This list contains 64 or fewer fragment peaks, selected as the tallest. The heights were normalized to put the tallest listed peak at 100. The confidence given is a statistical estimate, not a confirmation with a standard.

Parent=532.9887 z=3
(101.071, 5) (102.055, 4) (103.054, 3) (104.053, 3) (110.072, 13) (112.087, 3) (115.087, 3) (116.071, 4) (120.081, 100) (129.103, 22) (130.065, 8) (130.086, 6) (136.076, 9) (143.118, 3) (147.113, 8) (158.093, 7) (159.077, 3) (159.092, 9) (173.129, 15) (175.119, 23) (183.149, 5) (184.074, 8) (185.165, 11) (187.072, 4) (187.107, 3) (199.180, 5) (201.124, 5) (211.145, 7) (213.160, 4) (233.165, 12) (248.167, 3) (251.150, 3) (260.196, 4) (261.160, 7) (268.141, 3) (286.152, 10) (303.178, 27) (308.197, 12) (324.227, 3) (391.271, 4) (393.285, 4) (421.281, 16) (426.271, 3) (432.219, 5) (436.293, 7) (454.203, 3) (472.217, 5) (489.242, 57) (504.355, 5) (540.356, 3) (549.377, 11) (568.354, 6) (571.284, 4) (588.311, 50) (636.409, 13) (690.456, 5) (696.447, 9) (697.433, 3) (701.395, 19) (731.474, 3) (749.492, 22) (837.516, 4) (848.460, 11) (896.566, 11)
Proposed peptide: SIKPPLLFLVGEQR
Posterior probability: 99%
Mods: none; Theoretical neutral mass: 1595.9399 Da; Error: +2.7 ppm; Bonds covered: 10 of 13; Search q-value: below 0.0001; Protein match: Uroporphyrinogen-III synthase (NCU02395, Q7S4P0); Taxon: Neurospora crassa
Identified fragments: y1 (175.119), y2 (303.178), y3 (432.219), y4 (489.242), y5 (588.311), y6 (701.395), y7 (848.460), b2 (201.124), b4 (426.271), b6 (636.409), b7 (749.492), b8 (896.566), y1-NH3 (158.093), y2-NH3 (286.152), y4-NH3 (472.217), y5-NH3 (571.284), a2 (173.129), internal GE-CO (159.077), internal PL-CO (183.149), internal LV-CO (185.165), internal GE (187.072), internal PL (211.145), internal LV (213.160), internal LF-CO (233.165), internal LF (261.160), internal PPL (308.197), internal PLL (324.227), internal PPLL (421.281), internal IKPP (436.293), internal PPLLF (568.354), Imm-Q (101.071), Imm-E (102.055), Imm-R-NH3 (112.087), Imm-F (120.081)

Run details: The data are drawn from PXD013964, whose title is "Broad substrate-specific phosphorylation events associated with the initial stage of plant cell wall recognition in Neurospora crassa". The sample analysed here came from Neurospora crassa. Conditions of this sample: strain: FGSC 2489; genotype: wild type; medium: Vogel's salts, pre-grown on 2% sucrose; treatment: D-galacturonic acid + L-rhamnose; dose: 1 mM each; time: 2 minute. The enzyme used for digestion was trypsin. Mass spectrometer used: Q Exactive.